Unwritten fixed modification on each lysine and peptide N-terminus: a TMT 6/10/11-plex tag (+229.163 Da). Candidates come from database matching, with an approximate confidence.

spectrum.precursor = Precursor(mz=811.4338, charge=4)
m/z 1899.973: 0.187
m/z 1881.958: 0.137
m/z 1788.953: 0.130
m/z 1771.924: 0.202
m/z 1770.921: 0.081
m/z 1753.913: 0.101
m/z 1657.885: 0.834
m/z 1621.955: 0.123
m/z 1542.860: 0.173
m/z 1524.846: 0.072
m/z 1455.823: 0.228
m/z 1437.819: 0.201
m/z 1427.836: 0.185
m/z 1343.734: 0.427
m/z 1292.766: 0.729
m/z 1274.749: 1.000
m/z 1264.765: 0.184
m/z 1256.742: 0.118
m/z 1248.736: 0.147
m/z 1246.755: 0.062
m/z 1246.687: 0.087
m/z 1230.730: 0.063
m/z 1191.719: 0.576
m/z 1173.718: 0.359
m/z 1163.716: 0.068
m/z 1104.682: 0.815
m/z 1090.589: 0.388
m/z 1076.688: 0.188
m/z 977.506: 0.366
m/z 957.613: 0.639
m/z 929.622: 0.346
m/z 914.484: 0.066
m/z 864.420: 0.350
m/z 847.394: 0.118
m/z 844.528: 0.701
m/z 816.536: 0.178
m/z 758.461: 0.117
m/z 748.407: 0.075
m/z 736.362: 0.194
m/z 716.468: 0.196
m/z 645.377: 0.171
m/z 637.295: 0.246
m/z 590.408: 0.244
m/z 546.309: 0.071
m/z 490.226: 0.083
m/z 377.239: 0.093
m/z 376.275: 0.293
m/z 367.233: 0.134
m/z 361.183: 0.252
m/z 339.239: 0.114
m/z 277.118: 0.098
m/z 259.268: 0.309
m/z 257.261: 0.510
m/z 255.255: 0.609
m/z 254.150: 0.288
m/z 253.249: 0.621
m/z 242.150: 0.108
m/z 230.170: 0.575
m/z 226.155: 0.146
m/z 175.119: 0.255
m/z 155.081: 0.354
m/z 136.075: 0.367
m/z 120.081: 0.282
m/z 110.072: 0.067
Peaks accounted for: 175.119 -> y_1; 361.183 -> y_3; 490.226 -> y_4; 637.295 -> y_5; 736.362 -> y_6; 864.420 -> y_7; 977.506 -> y_8; 1090.589 -> y_9; 1246.687 -> y_11; 1343.734 -> y_12; 716.468 -> b_2; 844.528 -> b_3; 957.613 -> b_4; 1104.682 -> b_5; 1191.719 -> b_6; 1292.766 -> b_7; 1455.823 -> b_8; 1542.860 -> b_9; 1657.885 -> b_10; 1771.924 -> b_11; 1899.973 -> b_12; 847.394 -> y_7-NH3; 1274.749 -> b_7-H2O; 1437.819 -> b_8-H2O; 1524.846 -> b_9-H2O; 1753.913 -> b_11-H2O; 816.536 -> a_3; 929.622 -> a_4; 1076.688 -> a_5; 1163.716 -> a_6; 1264.765 -> a_7; 1427.836 -> a_8; 155.081 -> PG internal; 242.150 -> QI internal; 254.150 -> PGV internal; 277.118 -> FE internal; 367.233 -> PGVL internal; 120.081 -> F immonium; 136.075 -> Y immonium; 230.170 -> cleaved tag
Peptide candidates:
#1 KEQIFSTYSDNQPGVLIQVFEGER | firm
Modified residues: only the fixed ones
Elemental formula: C140[13C]8H230N34[15N]2O45
Calculated mass: 3241.7025 Da
Backbone bonds with an ion: 20 of 23
Precursor neutral mass: 3241.706 Da
Residues whose order the peaks leave open: K1-E2, G14-V15, G22-E23

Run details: The sample was obtained from Lathyrus oleraceus subsp. oleraceus. Sample details: material: seed protein isolate. Proteolysis was carried out with trypsin. Instrument for these spectra: Q Exactive.